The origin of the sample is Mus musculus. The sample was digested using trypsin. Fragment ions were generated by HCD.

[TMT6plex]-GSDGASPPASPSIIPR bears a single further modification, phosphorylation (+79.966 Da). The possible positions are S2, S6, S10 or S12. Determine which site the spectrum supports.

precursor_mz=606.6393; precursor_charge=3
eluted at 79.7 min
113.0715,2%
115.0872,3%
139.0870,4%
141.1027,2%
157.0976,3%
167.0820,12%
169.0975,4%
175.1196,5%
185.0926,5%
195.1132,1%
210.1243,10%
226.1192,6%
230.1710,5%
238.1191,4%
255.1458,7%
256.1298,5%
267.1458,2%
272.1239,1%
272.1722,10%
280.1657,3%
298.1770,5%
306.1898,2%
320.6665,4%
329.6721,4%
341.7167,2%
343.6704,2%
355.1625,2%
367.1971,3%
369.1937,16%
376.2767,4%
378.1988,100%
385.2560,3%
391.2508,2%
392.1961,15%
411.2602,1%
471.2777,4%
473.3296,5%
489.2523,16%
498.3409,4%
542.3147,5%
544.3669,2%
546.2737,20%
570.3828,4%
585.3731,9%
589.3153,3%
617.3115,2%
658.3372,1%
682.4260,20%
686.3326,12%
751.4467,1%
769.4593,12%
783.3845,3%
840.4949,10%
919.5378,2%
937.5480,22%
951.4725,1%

Modification at S6 explains b3 at 489.2523, b4 at 546.2737 and b5 at 617.3115; modification at S2 does not. There is a fit between y7 at 769.4593, y8 at 840.4949 and y9 at 937.5480 and S6, and none between y7 at 769.4593, y8 at 840.4949 and y9 at 937.5480 and S10. For y6 at 682.4260, y7 at 769.4593 and y9 at 937.5480, S6 gives a match and placement on S12 gives none. The site is S6, and the peptide is written [TMT6plex]-GSDGAS[Phospho]PPASPSIIPR.

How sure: 99%
Explained peaks:
175.1196  y1
230.1710  whole tag
238.1191  internal PAS-H2O
255.1458  y2-NH3
256.1298  internal PAS
272.1239  internal SPS
272.1722  y2
280.1657  internal PSI-H2O
298.1770  internal PSI
341.7167  y6^2
385.2560  y3
411.2602  internal PSII
489.2523  b3
498.3409  y4
546.2737  b4
585.3731  y5
589.3153  a5
617.3115  b5
682.4260  y6
686.3326  b6-H3PO4
751.4467  y7-H2O
769.4593  y7
783.3845  b7-H3PO4
840.4949  y8
919.5378  y9-H2O
937.5480  y9
951.4725  b9-H3PO4